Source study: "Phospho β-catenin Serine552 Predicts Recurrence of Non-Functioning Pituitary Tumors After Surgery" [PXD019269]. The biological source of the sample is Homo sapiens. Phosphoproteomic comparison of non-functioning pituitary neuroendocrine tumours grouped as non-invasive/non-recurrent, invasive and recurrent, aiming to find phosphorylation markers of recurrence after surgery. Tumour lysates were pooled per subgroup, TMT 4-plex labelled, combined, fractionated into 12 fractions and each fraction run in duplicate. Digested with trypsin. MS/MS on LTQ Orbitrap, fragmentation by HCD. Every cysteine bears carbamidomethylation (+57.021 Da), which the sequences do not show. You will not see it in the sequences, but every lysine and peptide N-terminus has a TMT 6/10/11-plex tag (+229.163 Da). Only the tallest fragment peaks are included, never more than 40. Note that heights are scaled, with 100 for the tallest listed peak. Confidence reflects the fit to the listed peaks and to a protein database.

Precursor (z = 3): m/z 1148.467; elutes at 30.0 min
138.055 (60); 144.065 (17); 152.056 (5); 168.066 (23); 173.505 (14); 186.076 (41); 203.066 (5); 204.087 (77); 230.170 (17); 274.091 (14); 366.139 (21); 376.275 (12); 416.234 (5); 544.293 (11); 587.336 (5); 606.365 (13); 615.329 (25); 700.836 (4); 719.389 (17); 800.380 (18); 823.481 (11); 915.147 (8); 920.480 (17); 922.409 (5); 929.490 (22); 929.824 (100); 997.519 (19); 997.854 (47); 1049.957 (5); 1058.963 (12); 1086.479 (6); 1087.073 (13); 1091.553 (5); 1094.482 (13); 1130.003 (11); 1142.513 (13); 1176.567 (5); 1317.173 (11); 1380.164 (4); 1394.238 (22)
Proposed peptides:
  SASPFPSGSEHSAQEDGSEAAASDSSEADSDSD, 0.90
Chemical formula: C133[13C]4H204N37[15N]O66 | Monoisotopic mass: 3442.3879 Da | Intensity explained: 15% | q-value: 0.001 | Measured neutral mass: 3442.379 Da
Explained peaks: b14²⁺ at 800.380 | b5 at 719.389 | cleaved tag at 230.170 | b20²⁺ at 1094.482 | b19²⁺ at 1058.963 | b21²⁺ at 1130.003 | y2-H2O at 203.066 | b10 at 1176.567 | b19-H2O²⁺ at 1049.957 | b16²⁺ at 922.409 | b12²⁺ at 700.836